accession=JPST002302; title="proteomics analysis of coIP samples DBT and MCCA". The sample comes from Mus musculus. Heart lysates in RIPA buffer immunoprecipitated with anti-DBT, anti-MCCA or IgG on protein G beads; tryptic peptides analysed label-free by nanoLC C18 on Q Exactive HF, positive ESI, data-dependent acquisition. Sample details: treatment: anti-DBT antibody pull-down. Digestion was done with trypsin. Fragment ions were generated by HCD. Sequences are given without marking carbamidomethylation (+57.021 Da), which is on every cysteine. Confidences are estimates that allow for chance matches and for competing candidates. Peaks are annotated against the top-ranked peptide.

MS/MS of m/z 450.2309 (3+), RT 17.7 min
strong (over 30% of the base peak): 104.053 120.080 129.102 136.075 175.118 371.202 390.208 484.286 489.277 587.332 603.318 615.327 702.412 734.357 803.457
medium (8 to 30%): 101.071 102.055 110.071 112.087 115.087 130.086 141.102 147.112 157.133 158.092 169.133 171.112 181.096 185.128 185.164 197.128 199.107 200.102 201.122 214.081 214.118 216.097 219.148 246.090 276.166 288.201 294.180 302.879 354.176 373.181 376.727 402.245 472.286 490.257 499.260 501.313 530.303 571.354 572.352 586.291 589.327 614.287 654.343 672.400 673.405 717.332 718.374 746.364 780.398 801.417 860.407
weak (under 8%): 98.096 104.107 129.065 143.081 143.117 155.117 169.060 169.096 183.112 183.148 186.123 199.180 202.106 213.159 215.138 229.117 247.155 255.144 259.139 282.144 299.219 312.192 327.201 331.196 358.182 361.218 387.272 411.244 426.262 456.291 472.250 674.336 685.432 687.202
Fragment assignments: [(175.12, "y1"), (276.17, "y2"), (390.21, "y3"), (489.28, "y4"), (603.32, "y5"), (734.36, "y6"), (371.20, "b3"), (484.29, "b4"), (615.33, "b5"), (746.36, "b6"), (860.41, "b7"), (158.09, "y1-17"), (259.14, "y2-17"), (373.18, "y3-17"), (472.25, "y4-17"), (586.29, "y5-17"), (717.33, "y6-17"), (120.08, "b2-17^2"), (354.18, "b3-17"), (456.29, "a4"), (587.33, "a5"), (718.37, "a6"), (186.12, "int(NV-28)"), (201.12, "int(DL-28)"), (214.12, "int(NV)"), (216.10, "int(NT)"), (229.12, "int(DL)"), (246.09, "int(MN)"), (104.05, "immonium M"), (112.09, "immonium R-17")]
Candidates, best first:
#1 RVDLMMNVNTR (prob. 99%)
Mods: none
Monoisotopic mass: 1347.6751 Da
Explained intensity: 50%
Bond coverage: 8 of 10
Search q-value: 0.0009
Neutral mass: 1347.671 Da